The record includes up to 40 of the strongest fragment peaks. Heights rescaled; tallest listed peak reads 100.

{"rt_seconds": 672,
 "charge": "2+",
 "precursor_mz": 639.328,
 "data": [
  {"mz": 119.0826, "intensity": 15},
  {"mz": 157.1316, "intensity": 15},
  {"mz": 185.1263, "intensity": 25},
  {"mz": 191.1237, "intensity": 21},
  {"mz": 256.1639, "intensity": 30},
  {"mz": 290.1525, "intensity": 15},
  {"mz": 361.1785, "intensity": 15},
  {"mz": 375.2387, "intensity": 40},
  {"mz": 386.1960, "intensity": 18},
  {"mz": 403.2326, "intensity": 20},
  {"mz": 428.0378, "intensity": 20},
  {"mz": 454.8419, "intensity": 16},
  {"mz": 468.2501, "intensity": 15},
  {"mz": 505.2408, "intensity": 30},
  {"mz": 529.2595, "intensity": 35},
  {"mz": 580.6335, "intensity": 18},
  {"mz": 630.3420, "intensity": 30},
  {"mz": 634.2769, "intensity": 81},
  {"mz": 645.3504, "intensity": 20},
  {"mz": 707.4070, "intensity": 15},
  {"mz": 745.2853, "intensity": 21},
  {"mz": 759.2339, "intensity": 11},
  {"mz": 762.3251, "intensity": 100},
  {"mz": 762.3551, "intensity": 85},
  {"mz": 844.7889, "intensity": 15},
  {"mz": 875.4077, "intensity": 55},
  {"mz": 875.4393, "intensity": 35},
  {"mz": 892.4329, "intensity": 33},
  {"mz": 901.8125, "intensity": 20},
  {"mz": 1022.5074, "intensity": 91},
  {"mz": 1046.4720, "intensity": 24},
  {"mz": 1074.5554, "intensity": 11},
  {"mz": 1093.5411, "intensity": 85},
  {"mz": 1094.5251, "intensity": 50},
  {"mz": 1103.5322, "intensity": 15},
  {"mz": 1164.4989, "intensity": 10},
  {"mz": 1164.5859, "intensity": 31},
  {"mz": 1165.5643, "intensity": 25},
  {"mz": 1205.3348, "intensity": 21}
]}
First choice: LAAFLQENTDR - 99%
PTMs: none; Molecular formula: C55H88N16O19; Calculated mass: 1276.6412 Da; Protein: OmpA family protein (YA0595_19350, A0AAW4E329); Residues: 164-174; Stretches of unproven order: N8-D10
Identified fragments: a2 157.1316 | b2 185.1263 | b3 256.1639 | a4 375.2387 | b4 403.2326 | y4 505.2408 | y5 634.2769 | y6 762.3251 | y7 875.4077 | y8 1022.5074 | y9 1093.5411 | b10 1103.5322 | y10 1164.5859

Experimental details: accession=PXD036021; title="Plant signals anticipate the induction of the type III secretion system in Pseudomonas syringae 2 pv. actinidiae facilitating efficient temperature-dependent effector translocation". Sample organism: Pseudomonas syringae. For digestion, trypsin was used. MS instrument: TripleTOF 5600.